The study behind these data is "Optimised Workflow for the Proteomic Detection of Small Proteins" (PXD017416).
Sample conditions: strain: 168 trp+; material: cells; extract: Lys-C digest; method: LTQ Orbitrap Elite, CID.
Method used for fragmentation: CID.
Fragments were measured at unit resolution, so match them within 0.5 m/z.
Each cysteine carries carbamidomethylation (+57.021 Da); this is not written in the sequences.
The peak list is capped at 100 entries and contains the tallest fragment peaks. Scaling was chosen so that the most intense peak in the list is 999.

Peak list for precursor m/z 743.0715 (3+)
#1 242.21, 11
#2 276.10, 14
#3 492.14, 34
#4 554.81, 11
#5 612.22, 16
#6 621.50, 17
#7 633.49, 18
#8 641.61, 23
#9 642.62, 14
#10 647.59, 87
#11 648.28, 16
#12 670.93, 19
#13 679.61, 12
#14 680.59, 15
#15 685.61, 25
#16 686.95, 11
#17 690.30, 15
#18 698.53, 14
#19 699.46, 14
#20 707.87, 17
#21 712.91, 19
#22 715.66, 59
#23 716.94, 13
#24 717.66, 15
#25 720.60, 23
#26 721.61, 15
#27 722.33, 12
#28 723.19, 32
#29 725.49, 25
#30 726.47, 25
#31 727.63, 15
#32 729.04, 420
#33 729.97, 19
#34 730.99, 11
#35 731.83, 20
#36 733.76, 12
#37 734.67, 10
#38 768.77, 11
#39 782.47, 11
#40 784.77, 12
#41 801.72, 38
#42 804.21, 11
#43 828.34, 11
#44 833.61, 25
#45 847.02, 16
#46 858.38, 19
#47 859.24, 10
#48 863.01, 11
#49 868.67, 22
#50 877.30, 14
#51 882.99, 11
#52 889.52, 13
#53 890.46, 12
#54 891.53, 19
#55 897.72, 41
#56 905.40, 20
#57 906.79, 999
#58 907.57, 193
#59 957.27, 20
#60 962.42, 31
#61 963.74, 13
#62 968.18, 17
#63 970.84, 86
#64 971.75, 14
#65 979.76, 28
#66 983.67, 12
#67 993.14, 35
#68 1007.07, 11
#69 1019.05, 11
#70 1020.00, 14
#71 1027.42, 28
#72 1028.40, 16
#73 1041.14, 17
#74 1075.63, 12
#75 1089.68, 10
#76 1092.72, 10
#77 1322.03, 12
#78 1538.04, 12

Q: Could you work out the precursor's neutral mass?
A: 2226.193 Da, calculated as (m/z − 1.00728) × 3.

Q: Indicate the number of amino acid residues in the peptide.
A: Residues: 19.

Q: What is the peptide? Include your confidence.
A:
1. (carb)-MLKPLGDRVVIELVESEEK (85%)
2. none of these (15%)

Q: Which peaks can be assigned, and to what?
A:
  492.14 y4
  720.60 y6
  833.61 y7
  962.42 y8
  715.66 y12^2+
  801.72 y14^2+
  906.79 y16^2+
  970.84 y17^2+
  647.59 y17^3+
  1027.42 y18^2+
  868.67 b15^2+
  897.72 y16-H2O^2+